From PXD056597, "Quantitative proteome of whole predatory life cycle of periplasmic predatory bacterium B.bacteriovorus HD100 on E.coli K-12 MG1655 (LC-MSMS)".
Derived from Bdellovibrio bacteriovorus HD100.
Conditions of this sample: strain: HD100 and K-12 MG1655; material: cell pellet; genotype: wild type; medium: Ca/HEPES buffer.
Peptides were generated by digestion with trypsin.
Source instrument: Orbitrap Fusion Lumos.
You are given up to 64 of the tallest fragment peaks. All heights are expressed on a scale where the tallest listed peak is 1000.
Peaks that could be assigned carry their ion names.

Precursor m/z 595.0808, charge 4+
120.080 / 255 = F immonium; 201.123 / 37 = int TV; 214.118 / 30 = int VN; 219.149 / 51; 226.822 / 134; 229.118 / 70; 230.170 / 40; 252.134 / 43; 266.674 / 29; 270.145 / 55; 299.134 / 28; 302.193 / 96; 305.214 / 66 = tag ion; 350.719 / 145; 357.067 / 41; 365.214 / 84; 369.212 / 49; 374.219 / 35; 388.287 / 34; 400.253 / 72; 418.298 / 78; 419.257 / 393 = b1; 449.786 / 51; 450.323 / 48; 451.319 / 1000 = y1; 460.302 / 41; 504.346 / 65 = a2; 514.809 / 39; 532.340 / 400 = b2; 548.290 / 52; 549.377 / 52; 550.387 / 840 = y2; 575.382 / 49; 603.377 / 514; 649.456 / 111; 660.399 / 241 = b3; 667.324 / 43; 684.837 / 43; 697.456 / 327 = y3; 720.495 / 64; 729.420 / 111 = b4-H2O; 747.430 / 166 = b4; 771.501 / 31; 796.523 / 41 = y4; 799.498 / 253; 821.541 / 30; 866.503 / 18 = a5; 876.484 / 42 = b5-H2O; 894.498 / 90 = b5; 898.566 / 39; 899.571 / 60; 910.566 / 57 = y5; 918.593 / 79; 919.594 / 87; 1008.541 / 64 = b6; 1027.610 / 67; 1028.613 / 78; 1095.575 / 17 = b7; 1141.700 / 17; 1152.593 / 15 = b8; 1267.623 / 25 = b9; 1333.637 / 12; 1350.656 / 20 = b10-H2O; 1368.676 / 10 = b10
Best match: (tmtpro)-NIQSFNSGDTVNVFVK(tmtpro)
Estimated confidence: 99%
Could also be: none in contention
PTMs: a TMTpro tag on the N-terminus and a TMTpro tag on K16
Elemental formula: C94[13C]14H171N23[15N]4O32
Calculated monoisotopic mass: 2376.2935 Da
Precursor error: +0.3 ppm
Bond coverage: 15 of 15
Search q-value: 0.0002
Protein match: Large ribosomal subunit protein bL19 (rplS, Q6ML99)
Taxon: Bdellovibrio bacteriovorus
Observed mass: 2376.294 Da
Order not fixed by the main ion series: none
Another precursor seems to contribute: (tmtpro)-INAPVVEISTQPTAVVK(tmtpro) [z=4] - b3 603.377, y3 649.456, y4 720.495, b5 799.498, y5 821.541, b6 898.566, y6 918.593, b7 1027.610